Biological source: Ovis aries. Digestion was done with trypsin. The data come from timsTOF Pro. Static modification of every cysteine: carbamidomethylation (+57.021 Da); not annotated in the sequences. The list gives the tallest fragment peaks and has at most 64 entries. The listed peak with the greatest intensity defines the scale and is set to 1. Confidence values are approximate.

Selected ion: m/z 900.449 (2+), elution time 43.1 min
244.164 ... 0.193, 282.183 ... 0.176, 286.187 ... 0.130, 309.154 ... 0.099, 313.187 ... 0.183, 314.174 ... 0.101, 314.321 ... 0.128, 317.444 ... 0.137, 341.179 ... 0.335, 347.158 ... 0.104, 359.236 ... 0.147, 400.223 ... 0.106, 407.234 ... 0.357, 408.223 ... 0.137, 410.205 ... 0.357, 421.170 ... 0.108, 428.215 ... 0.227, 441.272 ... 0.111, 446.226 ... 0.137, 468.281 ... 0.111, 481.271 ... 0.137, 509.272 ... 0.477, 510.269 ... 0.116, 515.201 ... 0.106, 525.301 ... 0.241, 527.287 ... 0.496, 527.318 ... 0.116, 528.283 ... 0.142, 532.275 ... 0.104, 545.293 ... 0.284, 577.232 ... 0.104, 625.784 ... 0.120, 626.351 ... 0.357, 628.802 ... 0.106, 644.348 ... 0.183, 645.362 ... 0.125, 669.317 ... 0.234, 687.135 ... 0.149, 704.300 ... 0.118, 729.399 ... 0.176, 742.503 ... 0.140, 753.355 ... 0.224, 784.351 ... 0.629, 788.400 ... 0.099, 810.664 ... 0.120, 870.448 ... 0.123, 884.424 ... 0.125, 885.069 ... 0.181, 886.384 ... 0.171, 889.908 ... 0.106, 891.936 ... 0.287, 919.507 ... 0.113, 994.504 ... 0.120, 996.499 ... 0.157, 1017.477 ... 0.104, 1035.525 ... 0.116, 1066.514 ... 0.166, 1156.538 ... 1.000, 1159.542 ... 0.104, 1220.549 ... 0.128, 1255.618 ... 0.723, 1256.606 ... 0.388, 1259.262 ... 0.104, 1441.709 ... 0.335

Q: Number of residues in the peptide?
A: Residues: 16.

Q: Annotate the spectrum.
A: 244.164 y2, 341.179 b4-H2O, 407.234 y3, 428.215 b5-H2O, 446.226 b5, 527.287 b6-H2O, 545.293 b6, 626.351 b7-H2O, 669.317 y5, 784.351 y6, 891.936 precursor-NH3^2+, 996.499 y8, 1156.538 y9, 1255.618 y10, 1441.709 y12

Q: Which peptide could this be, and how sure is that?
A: TGTVSVVCLVN[Deamidated]DFYPK (almost certain, 98%)

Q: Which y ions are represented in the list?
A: y2, y3, y5, y6, y8, y9, y10 and y12.

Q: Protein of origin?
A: Ig-like domain-containing protein (JEQ12_013893, A0A836A6X3), residues 26 to 41.

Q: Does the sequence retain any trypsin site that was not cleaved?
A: Zero.

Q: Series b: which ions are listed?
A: b5 and b6.